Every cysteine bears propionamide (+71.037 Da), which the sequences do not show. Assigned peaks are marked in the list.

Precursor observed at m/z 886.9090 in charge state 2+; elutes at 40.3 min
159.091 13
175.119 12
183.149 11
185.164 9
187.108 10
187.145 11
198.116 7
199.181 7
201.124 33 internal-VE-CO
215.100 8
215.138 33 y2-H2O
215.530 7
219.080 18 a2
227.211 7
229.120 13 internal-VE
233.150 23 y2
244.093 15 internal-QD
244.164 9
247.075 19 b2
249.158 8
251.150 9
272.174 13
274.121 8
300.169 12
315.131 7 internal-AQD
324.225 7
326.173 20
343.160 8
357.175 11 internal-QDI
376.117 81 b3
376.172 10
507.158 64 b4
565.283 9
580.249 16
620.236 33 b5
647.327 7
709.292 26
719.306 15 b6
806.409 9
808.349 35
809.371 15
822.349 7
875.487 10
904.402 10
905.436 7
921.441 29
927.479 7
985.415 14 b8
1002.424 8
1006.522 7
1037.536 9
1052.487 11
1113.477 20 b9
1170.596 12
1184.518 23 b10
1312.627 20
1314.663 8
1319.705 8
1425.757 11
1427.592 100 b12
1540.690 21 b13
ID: (fo)-SMEMLVEHQAQDILT [high]
Mods: formylation on the N-terminus | Precursor error: -4.9 ppm | Explained intensity: 53% | Cleavages seen: 10 of 14 | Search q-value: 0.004 | Source protein: 26S proteasome non-ATPase regulatory subunit 13 (Psmd13, Q9WVJ2) | Organism: Mus musculus | Observed mass: 1771.803 Da | Order not fixed by the main ion series: S1-M2, E7-H8, Q11-D12, L14-T15

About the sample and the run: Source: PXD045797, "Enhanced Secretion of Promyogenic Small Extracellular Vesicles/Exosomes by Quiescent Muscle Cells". Origin (species): Mus musculus. The study asks how small extracellular vesicles (exosomes) secreted by C2C12 muscle cells differ between cell states: proliferating myoblasts, quiescent (G0) myoblasts and differentiated myotubes. Exosomes were purified by ultracentrifugation and profiled by LC-MS/MS proteomics. The sample: strain: C2C12A2 myoblast subclone; material: small extracellular vesicles (exosomes) from culture supernatant; extract: ultracentrifugation exosome pellet, SDS-PAGE in-gel trypsin digest. The digesting enzyme was trypsin. Precursors were fragmented using HCD; instrument: Orbitrap Exploris 240.